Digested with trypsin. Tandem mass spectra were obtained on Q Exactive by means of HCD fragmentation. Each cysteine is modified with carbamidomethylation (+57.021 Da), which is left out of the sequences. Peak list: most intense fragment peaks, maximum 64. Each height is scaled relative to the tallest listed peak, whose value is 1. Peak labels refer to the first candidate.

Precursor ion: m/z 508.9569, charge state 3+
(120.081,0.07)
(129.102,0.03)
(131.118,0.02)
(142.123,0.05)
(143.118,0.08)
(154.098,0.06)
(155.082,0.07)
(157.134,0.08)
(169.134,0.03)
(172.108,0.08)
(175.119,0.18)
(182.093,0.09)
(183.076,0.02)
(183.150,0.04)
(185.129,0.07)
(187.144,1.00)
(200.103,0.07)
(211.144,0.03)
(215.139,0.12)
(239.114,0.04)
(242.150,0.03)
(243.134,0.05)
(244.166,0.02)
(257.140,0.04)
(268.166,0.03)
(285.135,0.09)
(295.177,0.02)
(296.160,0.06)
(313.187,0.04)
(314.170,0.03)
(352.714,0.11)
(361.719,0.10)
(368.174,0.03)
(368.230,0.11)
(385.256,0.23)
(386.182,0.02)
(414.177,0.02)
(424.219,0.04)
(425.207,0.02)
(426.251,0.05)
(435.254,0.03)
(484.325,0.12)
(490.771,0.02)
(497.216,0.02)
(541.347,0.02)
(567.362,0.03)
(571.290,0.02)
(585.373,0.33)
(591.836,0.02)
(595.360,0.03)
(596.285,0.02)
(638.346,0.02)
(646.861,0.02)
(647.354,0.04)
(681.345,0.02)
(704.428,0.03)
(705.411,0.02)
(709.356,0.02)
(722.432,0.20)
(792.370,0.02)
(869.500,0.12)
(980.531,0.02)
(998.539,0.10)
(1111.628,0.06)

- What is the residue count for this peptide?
  The peptide has 13 residues.

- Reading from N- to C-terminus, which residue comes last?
  R, that is, arginine.

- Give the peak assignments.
  120.081  immonium F
157.134  internal AL-CO
172.108  internal QA-CO
175.119  y1
183.150  internal PL-CO
185.129  internal AL
187.144  a2
200.103  internal QA
211.144  internal PL
215.139  b2
239.114  internal HT
242.150  internal LQ
243.134  internal LE
257.140  internal FH-CO
285.135  internal FH
296.160  internal ALE-H2O
313.187  internal LQA
314.170  internal ALE
352.714  y6-H2O++
361.719  y6++
368.174  internal FHT-H2O
368.230  y3-NH3
385.256  y3
386.182  internal FHT
414.177  internal EFH
426.251  y7-H2O++
435.254  y7++
484.325  y4
490.771  y8-H2O++
567.362  y5-H2O
585.373  y5
591.836  y10++
638.346  b6-H2O
646.861  y11-H2O++
647.354  y11-NH3++
704.428  y6-H2O
705.411  y6-NH3
722.432  y6
869.500  y7
980.531  y8-H2O
998.539  y8
1111.628  y9

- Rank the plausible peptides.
  TLQALEFHTVPLR
ID confidence: 99%
Lower-ranked matches: none in contention

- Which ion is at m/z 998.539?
  Identity of m/z 998.539: y8 - the last 8 residues (EFHTVPLR), charge 1+.

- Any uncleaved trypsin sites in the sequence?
  No missed cleavages.

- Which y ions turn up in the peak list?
  y1, y3, y4, y5, y6, y7, y8, y9 and y10.